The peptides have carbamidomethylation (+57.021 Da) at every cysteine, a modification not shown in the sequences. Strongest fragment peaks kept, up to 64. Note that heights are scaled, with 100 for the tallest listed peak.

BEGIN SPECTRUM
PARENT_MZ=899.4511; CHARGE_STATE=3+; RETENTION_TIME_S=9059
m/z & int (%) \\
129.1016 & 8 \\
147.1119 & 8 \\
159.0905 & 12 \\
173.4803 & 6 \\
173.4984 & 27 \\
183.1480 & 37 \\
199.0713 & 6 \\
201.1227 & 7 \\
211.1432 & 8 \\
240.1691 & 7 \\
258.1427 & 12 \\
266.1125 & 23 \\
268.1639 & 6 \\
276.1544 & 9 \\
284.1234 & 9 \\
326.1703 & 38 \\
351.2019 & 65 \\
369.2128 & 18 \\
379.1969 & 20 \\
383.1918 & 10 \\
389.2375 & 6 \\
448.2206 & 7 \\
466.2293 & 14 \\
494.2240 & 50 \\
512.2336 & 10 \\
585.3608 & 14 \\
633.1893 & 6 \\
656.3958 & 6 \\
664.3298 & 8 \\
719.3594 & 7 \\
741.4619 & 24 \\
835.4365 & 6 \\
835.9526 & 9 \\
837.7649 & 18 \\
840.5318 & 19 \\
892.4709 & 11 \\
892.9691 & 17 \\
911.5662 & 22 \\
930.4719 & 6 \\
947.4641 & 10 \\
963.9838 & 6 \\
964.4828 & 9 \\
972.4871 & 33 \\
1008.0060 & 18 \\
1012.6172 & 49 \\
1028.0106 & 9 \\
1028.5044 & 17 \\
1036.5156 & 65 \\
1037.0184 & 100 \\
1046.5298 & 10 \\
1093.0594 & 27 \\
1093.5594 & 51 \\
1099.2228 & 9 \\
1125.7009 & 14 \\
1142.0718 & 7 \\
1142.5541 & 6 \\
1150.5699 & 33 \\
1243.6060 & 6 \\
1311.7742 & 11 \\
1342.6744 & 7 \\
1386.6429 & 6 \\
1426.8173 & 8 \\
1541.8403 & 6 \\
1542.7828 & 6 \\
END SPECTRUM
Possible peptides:
* EGPIDLGACNQDDWITAVRPVIEK, probability 0.99
Mods: only the fixed ones | Chemical formula: C117H186N32O39S | Bond coverage: 19 of 23 | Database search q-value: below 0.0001 | Taxon: Mus musculus | Precursor neutral mass: 2695.331 Da | Residues whose order the peaks leave open: E1-P3, N10-Q11, P20-V21
Peak assignments: 129.1016: y1-H2O, 147.1119: y1, 159.0905: Imm-W, 183.1480: internal PI-CO, 211.1432: internal PI, 258.1427: y2-H2O, 266.1125: b3-H2O, 268.1639: internal GPI, 276.1544: y2, 284.1234: b3, 326.1703: internal PID, 379.1969: b4-H2O, 383.1918: internal GPID, 389.2375: y3, 494.2240: b5-H2O, 512.2336: b5, 585.3608: y5, 656.3958: y11++, 664.3298: b7-H2O, 741.4619: y6, 840.5318: y7, 892.4709: y15++, 892.9691: y15++ M+1, 911.5662: y8, 963.9838: y16-NH3++, 964.4828: y16-NH3++ M+1, 972.4871: y16++, 1008.0060: y17++, 1012.6172: y9, 1028.0106: y18-NH3++, 1028.5044: y18-NH3++ M+1, 1036.5156: y18++, 1037.0184: y18++ M+1, 1093.0594: y19++, 1093.5594: y19++ M+1, 1125.7009: y10, 1150.5699: y20++, 1311.7742: y11, 1426.8173: y12, 1541.8403: y13

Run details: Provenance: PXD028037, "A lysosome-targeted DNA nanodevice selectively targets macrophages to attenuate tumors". The sample under study is from Mus musculus. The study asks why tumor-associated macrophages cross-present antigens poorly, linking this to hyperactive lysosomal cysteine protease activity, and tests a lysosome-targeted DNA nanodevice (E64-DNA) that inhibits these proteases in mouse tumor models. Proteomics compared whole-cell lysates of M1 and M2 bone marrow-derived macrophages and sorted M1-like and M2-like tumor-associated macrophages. Cells lysed in 4% sodium deoxycholate, reduced with DTT, alkylated with iodoacetamide, trypsin digested overnight, SDC removed by TFA precipitation, desalted on Oasis HLB µElution plate; LC-MS/MS on Orbitrap Fusion Lumos. The proteins underwent trypsin digestion. Precursors were fragmented using HCD; instrument: Orbitrap Fusion Lumos.